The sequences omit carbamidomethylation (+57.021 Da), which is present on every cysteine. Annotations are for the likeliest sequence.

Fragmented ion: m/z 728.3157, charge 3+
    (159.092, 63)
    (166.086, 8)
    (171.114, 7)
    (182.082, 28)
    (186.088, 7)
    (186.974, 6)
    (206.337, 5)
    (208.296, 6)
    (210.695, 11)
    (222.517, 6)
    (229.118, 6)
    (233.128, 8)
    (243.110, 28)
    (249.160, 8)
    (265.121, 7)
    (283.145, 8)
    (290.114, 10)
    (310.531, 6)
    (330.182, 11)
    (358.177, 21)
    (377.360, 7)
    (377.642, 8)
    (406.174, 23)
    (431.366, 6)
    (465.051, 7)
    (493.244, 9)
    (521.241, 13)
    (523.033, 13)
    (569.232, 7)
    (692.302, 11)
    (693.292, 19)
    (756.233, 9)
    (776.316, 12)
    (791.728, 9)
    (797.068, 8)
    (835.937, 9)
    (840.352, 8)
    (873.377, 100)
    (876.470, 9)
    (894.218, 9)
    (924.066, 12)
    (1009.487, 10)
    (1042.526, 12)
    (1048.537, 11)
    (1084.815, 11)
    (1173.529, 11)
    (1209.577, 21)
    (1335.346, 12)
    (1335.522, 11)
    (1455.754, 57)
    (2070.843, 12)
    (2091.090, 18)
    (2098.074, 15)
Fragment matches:
m/z 159.092: immonium W
m/z 182.082: y(1)
m/z 243.110: b(2)
m/z 358.177: internal PPY
m/z 406.174: b(3)
m/z 521.241: internal PPYY
m/z 569.232: b(4)
m/z 692.302: internal PPYYGN
m/z 776.316: y(6)
m/z 873.377: y(7)
Potential peptides:
#1 NQYYQNQGQWPPYYGNY (prob. 90%)
Calculated monoisotopic mass: 2181.9181 Da
Precursor error: +3.3 ppm
Explained intensity: 40%
Cleavages seen: 6 of 16
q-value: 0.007
Source protein: Heterogeneous nuclear ribonucleoprotein U-like protein 1 (HNRNPUL1, Q9BUJ2)
Residues: 824-840
Species: Homo sapiens
Measured neutral mass: 2181.925 Da

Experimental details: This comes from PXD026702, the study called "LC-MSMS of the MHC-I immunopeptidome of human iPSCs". The sample is from Homo sapiens. Recorded for this sample: strain: Fibro-iPSC; material: cells; treatment: untreated; extract: MHC class I immunoprecipitation (W6/32). No protease step here; the peptides were measured undigested. The peptides were measured on Q Exactive HF.